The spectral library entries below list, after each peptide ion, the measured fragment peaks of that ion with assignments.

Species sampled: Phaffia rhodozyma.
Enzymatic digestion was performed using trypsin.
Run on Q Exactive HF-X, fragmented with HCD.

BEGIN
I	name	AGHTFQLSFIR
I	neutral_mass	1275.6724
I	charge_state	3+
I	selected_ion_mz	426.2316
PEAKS
110.0715; 16 immonium H
120.0808; 69 immonium F
129.1023; 11
130.0652; 32
140.1434; 17
147.1129; 12
159.0918; 11
170.0600; 14
175.1188; 34 y1
184.0731; 27
200.0928; 11
207.1126; 12
217.6308; 11
225.8437; 12
243.6265; 16
256.8430; 12
271.1760; 13 y2-NH3
288.2029; 20 y2
294.8457; 14
299.1421; 16
342.1154; 12
355.6840; 14
367.1722; 14 b4
401.2863; 11
401.6181; 11
408.2502; 36
435.2701; 38 y3
477.8343; 12
478.5431; 12
522.3032; 100 y4
635.3868; 31 y5
642.2985; 25 b6
712.5073; 14
714.5845; 11
714.8062; 11
715.1045; 12
901.9174; 12
903.0409; 11
1177.8253; 14
1181.6289; 12
END
Certainty: secure, 99%